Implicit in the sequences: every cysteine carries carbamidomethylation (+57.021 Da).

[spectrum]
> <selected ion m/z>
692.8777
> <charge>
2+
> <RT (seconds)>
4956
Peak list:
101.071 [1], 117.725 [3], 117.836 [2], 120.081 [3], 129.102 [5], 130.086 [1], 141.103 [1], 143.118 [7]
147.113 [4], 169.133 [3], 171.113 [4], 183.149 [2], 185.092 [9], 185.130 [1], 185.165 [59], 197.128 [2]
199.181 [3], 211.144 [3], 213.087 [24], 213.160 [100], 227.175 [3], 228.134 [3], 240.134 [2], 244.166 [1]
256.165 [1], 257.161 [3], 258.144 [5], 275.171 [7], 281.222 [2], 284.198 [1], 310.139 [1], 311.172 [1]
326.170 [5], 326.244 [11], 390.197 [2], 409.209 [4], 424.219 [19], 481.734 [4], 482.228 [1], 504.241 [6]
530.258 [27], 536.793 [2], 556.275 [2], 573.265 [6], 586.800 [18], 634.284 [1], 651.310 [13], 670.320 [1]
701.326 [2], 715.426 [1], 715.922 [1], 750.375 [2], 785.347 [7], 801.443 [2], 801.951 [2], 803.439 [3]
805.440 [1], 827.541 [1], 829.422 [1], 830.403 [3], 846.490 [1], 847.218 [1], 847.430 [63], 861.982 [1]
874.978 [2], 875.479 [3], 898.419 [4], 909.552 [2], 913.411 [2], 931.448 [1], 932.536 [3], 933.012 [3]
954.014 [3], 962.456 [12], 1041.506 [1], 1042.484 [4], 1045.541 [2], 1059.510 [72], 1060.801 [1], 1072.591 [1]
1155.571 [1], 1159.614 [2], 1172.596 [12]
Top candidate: VILPDPVFNDQK (0.99)
Formula: C64H101N15O19
Theoretical neutral mass: 1383.7398 Da
Stretches of unproven order: V1-I2
Interpreted peaks:
101.071,immonium Q
120.081,immonium F
129.102,y1-H2O
130.086,y1-NH3
147.113,y1
169.133,internal PV-CO
183.149,internal LP-CO
185.092,internal PD-CO
185.165,a2
197.128,internal PV
199.181,internal IL-CO
211.144,internal LP
213.087,internal PD
213.160,b2
227.175,internal IL
257.161,y2-H2O
258.144,y2-NH3
275.171,y2
310.139,internal PDP
326.170,internal LPD
326.244,b3
390.197,y3
409.209,internal PDPV
424.219,y7^2
481.734,y8^2
504.241,y4
530.258,y9^2
556.275,internal PDPVF
573.265,internal PVFND
586.800,y10^2
634.284,y5-NH3
651.310,y5
670.320,internal PDPVFN
701.326,internal PVFNDQ
750.375,y6
829.422,y7-H2O
830.403,y7-NH3
847.430,y7
962.456,y8
1041.506,y9-H2O
1042.484,y9-NH3
1059.510,y9
1155.571,y10-NH3
1172.596,y10

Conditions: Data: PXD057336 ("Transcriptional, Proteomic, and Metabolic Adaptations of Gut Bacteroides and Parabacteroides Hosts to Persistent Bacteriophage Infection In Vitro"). Protease for the digest: trypsin. These are HCD spectra acquired on Orbitrap Exploris 480.